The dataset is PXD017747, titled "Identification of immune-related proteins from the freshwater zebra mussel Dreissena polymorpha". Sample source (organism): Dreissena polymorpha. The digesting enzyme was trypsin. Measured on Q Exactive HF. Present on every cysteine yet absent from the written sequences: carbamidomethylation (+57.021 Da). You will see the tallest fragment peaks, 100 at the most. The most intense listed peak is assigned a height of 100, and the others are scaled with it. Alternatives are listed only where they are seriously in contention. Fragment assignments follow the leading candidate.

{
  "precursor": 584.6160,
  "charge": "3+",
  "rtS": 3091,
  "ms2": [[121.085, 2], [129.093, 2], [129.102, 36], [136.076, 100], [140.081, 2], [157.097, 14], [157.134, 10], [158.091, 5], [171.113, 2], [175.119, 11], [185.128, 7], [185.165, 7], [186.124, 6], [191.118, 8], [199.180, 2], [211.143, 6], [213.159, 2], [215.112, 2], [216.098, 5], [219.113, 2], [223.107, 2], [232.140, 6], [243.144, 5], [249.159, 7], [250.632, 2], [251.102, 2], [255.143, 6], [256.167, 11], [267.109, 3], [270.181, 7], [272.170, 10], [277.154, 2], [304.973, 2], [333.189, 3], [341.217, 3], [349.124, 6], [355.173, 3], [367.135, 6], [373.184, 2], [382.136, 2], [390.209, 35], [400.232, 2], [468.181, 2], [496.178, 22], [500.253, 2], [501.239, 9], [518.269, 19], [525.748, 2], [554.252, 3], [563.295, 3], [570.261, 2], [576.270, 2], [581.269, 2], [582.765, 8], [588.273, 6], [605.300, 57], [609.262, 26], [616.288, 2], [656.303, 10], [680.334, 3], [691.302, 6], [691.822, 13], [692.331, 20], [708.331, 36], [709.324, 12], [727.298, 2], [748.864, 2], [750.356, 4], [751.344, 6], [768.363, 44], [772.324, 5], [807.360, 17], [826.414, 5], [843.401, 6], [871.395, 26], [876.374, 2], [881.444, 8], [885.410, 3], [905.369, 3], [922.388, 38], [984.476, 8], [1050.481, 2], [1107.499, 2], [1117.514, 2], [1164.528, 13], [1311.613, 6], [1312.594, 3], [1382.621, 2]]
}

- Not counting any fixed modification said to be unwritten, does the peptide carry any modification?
  Negative.

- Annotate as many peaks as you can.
  175.119 (y1) | 232.140 (y2) | 333.189 (y3) | 390.209 (y4) | 518.269 (y5) | 605.300 (y6) | 768.363 (y7) | 881.444 (y8) | 367.135 (b3) | 496.178 (b4) | 609.262 (b5) | 708.331 (b6) | 871.395 (b7) | 984.476 (b8) | 158.091 (y1-NH3) | 215.112 (y2-NH3) | 373.184 (y4-NH3) | 500.253 (y5-H2O) | 501.239 (y5-NH3) | 250.632 (y5-H2O++) | 588.273 (y6-NH3) | 750.356 (y7-H2O) | 349.124 (b3-H2O) | 691.302 (b6-NH3) | 468.181 (a4) | 581.269 (a5) | 680.334 (a6) | 843.401 (a7) | 185.165 (LV-CO internal) | 213.159 (LV internal) | 216.098 (SQ internal) | 223.107 (YS-CO internal) | 249.159 (YL-CO internal) | 251.102 (YS internal) | 267.109 (HE internal) | 277.154 (YL internal) | 382.136 (DHE internal) | 136.076 (immonium Y)

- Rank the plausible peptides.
  NDHELVYLYSQGTGR
Confidence in the match: 99%

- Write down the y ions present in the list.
  y1, y2, y3, y4, y5, y6, y7 and y8.

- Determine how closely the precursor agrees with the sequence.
  Theory gives m/z 584.6164; the error is then -0.7 ppm.

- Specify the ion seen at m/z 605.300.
  The signal at m/z 605.300 is annotated y6: the last 6 residues (SQGTGR), charge 1+.

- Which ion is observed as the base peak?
  m/z 136.076 represents immonium Y, namely the immonium ion of tyrosine.